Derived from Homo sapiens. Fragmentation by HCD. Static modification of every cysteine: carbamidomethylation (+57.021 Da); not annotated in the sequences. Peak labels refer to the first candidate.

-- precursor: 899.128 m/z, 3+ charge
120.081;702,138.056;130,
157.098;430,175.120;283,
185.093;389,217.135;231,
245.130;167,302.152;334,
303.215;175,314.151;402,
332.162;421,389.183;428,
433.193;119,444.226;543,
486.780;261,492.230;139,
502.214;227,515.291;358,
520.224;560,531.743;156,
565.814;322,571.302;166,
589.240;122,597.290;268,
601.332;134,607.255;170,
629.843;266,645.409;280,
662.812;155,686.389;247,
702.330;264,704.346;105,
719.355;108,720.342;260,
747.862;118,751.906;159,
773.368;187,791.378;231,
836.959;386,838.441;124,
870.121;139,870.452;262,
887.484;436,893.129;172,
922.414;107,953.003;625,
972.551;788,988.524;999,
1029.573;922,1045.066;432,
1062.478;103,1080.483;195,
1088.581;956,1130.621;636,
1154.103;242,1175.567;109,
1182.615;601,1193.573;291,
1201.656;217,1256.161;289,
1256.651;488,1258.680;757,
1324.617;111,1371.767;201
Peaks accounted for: 175.120 [y1 +R], 303.215 [y2 +K], 645.409 [y5 +TQI], 972.551 [y8 +PTE], 486.780 [y8^2], 1029.573 [y9 +G], 515.291 [y9^2], 1130.621 [y10 +T], 565.814 [y10^2], 1201.656 [y11 +A], 601.332 [y11^2], 1258.680 [y12 +G], 629.843 [y12^2], 1371.767 [y13 +L], 686.389 [y13^2], 751.906 [y14^2 +M], 836.959 [y16^2 +GL], 887.484 [y17^2 +T], 953.003 [y18^2 +M], 988.524 [y19^2 +A], 1045.066 [y20^2 +L], 1088.581 [y21^2 +S], 1154.103 [y22^2 +M], 1182.615 [y23^2 +G], 870.121 [y25^3 +PF], 185.093 [b2 +SP], 332.162 [b3 +F], 389.183 [b4 +G], 520.224 [b5 +M], 607.255 [b6 +S], 720.342 [b7 +L], 791.378 [b8 +A], 922.414 [b9 +M], 1080.483 [b11 +TG], 1193.573 [b12 +L], 1324.617 [b13 +M], 314.151 [b3-H2O], 502.214 [b5-H2O], 702.330 [b7-H2O], 773.368 [b8-H2O], 1062.478 [b11-H2O], 1175.567 [b12-H2O], 157.098 [a2], 492.230 [a5], 893.129 [precursor-H2O^3], 217.135 [internal-PF-CO], 245.130 [internal-PF], 302.152 [internal-PFG], 433.193 [internal-PFGM], 120.081 [imm F], 870.452 [y25^3+i]
Possible peptides:
  SPFGMSLAMTGLMLGATGPTETQIKR, very likely
  PSFGMSLAMTGLMLGATGPTETQIKR, long shot
The peaks leave doubt about the order of one residue pair.
Modified residues: none
Monoisotopic mass: 2694.3543 Da
Matched intensity: 87%
Backbone bonds with an ion: 21 of 25
Protein: Protein Z-dependent protease inhibitor (SERPINA10, Q9UK55)
Order not fixed by the main ion series: P19-E21, T22-I24